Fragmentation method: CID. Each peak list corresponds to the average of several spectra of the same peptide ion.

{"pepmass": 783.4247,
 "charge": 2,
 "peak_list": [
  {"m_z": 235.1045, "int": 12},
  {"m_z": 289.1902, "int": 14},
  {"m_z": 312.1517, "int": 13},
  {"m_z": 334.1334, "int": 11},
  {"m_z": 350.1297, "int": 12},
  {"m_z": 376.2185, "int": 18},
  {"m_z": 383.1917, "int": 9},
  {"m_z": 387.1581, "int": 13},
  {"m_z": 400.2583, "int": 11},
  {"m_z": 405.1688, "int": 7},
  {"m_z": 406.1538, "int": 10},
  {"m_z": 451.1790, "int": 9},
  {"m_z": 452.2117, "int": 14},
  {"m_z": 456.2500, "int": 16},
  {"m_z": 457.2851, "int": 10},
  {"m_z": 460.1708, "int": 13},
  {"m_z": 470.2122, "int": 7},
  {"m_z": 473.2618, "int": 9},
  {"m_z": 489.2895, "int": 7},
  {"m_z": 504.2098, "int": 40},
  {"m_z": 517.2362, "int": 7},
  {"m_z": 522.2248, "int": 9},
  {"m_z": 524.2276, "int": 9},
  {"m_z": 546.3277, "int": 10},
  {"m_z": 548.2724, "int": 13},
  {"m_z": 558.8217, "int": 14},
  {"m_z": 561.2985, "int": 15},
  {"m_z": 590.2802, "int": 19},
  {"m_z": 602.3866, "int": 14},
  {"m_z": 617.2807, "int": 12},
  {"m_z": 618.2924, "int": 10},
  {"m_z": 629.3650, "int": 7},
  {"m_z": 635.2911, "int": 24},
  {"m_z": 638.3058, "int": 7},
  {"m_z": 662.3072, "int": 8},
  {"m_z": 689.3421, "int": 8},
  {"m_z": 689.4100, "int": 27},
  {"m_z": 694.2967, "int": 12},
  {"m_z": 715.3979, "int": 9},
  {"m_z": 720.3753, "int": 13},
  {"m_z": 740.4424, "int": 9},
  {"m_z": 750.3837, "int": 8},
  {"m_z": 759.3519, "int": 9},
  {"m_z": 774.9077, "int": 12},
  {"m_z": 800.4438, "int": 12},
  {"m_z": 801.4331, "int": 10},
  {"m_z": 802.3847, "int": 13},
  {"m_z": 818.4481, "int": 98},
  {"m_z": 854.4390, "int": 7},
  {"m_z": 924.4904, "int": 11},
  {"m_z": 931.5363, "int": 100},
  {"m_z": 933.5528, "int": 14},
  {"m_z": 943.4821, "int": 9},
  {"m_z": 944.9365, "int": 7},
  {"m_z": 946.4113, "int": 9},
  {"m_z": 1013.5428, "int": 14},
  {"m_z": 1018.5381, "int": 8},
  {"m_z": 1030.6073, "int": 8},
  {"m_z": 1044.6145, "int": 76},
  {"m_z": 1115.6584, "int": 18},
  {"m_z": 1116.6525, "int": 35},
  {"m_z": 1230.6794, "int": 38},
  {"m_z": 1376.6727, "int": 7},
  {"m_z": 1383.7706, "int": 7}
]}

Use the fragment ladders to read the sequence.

The precursor appears at m/z 783.4247 with charge 2+; its neutral mass is 1564.835 Da.

In the y series, reading runs from the C-terminus and begins at water plus a proton (19.018):
y ion 289.1902: +270.1724 = a gap of unknown composition
y ion 376.2185: +87.0283 = S
y ion 489.2895: +113.0710 = L/I
y ion 602.3866: +113.0971 = L/I
y ion 689.4100: +87.0234 = S
y ion 818.4481: +129.0381 = E
y ion 931.5363: +113.0882 = L/I
y ion 1044.6145: +113.0782 = L/I
y ion 1115.6584: +71.0439 = A
y ion 1230.6794: +115.0210 = D
What is left from the last y ion to MH+: 335.16 = a gap of unknown composition

Stepping through the b ions from the N-terminus, beginning from a proton (1.007):
b ion 451.1790: +450.1717 = a gap of unknown composition
b ion 522.2248: +71.0458 = A
b ion 635.2911: +113.0663 = L/I

These steps get as far as <335.16>DALLESLLS<270.1724>, leaving the gaps open. Read L as L or I.

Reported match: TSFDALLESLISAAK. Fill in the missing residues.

335.16: TSF, 335.148 by calculation
270.1724: AAK, 270.169 by calculation
Total: 1564.835 Da calculated, 1564.835 Da from the precursor.

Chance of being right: 0.99
Fragment matches: y3 289.1902, y4 376.2185, y5 489.2895, y6 602.3866, y7 689.4100, y8 818.4481, y9 931.5363, y10 1044.6145, y11 1115.6584, y12 1230.6794, b4 451.1790, b5 522.2248, b6 635.2911, y8-18 800.4438, y8-17 801.4331, y9-18(2+) 457.2851, b5-18 504.2098, b6-18 617.2807, b9-18 946.4113, precursor-17(2+) 774.9077, int. SF 235.1045, int. FDA 334.1334, int. SFD 350.1297, b6-18 M+1 618.2924